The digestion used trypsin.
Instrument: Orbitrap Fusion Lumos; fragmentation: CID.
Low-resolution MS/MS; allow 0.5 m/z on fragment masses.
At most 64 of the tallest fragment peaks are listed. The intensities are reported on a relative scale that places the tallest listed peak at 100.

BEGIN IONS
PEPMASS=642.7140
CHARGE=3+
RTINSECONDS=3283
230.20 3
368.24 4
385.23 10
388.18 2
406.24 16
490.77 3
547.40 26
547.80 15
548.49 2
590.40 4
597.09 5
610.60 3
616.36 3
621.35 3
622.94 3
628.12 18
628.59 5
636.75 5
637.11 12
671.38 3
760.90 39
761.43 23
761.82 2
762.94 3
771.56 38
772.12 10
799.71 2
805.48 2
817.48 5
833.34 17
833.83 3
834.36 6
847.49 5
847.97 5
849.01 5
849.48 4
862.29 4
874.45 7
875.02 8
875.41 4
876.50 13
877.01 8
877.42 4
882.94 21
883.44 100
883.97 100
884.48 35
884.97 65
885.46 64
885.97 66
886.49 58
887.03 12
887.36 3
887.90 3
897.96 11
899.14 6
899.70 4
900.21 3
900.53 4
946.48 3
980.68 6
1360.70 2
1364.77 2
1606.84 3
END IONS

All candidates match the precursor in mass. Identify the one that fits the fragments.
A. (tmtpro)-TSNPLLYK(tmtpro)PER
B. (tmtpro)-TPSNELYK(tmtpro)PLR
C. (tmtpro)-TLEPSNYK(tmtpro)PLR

B, which is (tmtpro)-TPSNELYK(tmtpro)PLR. b and y ion matches: 5 for A, 12 for B and 10 for C.

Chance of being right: 0.99
Fragment annotation: y3-NH3 at 368.24, y3 at 385.23, b1 at 406.24, y5 2+ at 490.77, y6 2+ at 547.40, b3 at 590.40, precursor-H2O 3+ at 637.11, y10 2+ at 760.90, b8 2+ at 771.56, y4 at 817.48, b5 at 833.34, b10 2+ at 876.50, b6 at 946.48, y5 at 980.68